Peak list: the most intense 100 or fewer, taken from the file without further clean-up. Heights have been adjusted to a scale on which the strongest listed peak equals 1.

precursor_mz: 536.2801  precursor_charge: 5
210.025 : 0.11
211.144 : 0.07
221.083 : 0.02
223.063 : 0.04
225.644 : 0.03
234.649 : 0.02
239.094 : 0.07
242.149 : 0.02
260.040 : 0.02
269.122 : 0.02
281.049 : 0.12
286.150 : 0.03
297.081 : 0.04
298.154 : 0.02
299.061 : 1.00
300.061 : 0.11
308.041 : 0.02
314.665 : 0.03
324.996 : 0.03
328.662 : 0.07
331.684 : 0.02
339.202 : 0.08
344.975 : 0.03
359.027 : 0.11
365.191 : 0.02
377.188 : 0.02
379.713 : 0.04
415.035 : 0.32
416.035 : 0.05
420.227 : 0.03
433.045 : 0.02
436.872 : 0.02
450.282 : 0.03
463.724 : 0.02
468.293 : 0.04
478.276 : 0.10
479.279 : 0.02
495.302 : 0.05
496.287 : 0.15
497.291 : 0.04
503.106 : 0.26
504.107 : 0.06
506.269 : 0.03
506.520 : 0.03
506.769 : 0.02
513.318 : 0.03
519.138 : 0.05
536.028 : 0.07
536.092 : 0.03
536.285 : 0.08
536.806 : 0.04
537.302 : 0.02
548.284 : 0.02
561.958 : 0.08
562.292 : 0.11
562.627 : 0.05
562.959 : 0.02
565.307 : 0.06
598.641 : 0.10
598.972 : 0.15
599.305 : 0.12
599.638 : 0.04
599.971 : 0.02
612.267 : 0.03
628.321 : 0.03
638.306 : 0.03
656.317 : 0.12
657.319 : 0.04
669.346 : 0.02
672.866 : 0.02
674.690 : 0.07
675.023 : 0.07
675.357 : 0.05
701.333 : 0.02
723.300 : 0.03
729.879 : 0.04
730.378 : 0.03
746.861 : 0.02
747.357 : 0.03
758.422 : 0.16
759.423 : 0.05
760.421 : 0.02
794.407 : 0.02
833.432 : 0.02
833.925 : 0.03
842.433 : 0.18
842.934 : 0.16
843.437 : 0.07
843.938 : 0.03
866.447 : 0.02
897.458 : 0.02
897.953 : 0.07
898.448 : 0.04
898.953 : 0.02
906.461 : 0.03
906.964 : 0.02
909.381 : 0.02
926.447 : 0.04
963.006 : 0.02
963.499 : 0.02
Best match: ERPLC[+57.0215]PLQPQN[+0.9840]RDWKPLQC[+57.0215]LK [probable]
Modifications: carbamidomethylation on C5, deamidation on N11 and carbamidomethylation on C19; Elemental formula: C117H189N35O33S2; Precursor mass error: +0.5 ppm; Backbone bonds with an ion: 10 of 20; Precursor neutral mass: 2676.364 Da; Order not fixed by the main ion series: E1-R2, P3-L4, P9-Q10, N11-K15, P16-L17, C19-K21
Peaks accounted for: 842.433 y13++, 842.934 y13++ isotope, 758.422 y6, 496.287 b4, 656.317 b5, 562.292 y13+++ isotope, 478.276 b4-H2O, 561.958 y13+++, 339.202 int PLQ, 843.437 y13++ 2nd isotope, 328.662 b5++, 675.023 y16+++ isotope, 674.690 y16+++, 897.953 y14-NH3++, 759.423 y6 isotope, 562.627 y13+++ 2nd isotope, 675.357 y16+++ 2nd isotope, 898.448 y14-NH3++ isotope, 729.879 y11++, 657.319 b5 isotope, 497.291 b4 isotope, 379.713 y6++, 468.293 a4, 833.925 y13-NH3++, 843.938 y13++ 3rd isotope, 730.378 y11++ isotope, 638.306 b5-H2O, 286.150 b2, 906.461 y14++, 628.321 a5, 420.227 y3, 479.279 b4-H2O isotope, 963.006 y15++, 548.284 y4, 269.122 b2-NH3, 866.447 b7, 897.458 y14-H2O++, 898.953 y14-NH3++ 2nd isotope, 365.191 b3-H2O, 377.188 b6++, 906.964 y14++ isotope, 562.959 y13+++ 3rd isotope, 833.432 y13-H2O++, 760.421 y6 2nd isotope

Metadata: The study's record names Homo sapiens and Mus musculus. Enzyme: trypsin. Run on Q Exactive.